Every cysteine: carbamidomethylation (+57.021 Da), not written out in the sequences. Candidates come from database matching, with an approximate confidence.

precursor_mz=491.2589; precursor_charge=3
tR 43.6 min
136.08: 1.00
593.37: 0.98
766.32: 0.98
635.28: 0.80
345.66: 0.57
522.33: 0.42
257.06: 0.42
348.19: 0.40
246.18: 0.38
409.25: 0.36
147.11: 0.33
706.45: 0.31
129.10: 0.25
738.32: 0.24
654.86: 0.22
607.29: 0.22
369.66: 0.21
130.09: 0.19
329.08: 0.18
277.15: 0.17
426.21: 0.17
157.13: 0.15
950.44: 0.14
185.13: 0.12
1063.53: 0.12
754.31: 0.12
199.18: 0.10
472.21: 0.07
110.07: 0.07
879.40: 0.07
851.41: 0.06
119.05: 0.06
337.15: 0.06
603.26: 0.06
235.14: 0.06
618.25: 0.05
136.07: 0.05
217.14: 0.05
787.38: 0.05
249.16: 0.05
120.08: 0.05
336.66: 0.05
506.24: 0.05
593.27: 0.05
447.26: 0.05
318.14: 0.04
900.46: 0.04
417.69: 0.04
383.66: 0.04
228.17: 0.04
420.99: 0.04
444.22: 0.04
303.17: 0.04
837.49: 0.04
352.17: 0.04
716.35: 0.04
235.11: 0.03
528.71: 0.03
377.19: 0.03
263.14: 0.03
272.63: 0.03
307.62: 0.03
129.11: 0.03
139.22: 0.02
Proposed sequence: YGREEMLALYVK
Certainty: firm, 99%
Elemental formula: C67H106N16O19S
Theoretical neutral mass: 1470.7541 Da
Intensity explained: 74%
Protein match: GRB10-interacting GYF protein 1 (GIGYF1, O75420)
Order not shown by the fragments: G2-R3
Peak labels: imm Y 136.08, y5 593.37, b6 766.32, b5 635.28, y4 522.33, internal-ALY 348.19, y2 246.18, y3 409.25, y1 147.11, y6 706.45, y1-H2O 129.10, a6 738.32, y11++ 654.86, y1-NH3 130.09, internal-LY 277.15, internal-LA-CO 157.13, b8 950.44, internal-LA 185.13, b9 1063.53, internal-GREE 472.21, b7 879.40, a7 851.41, internal-YV-CO 235.14, b5-NH3 618.25, internal-LY-CO 249.16, b4 506.24, internal-ALYV 447.26, b5++ 318.14, b6++ 383.66, y2-H2O 228.17, y7 837.49, b3 377.19, internal-YV 263.14

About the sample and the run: The sample originates from Homo sapiens. Digestion was done with trypsin. MS/MS fragmentation: HCD.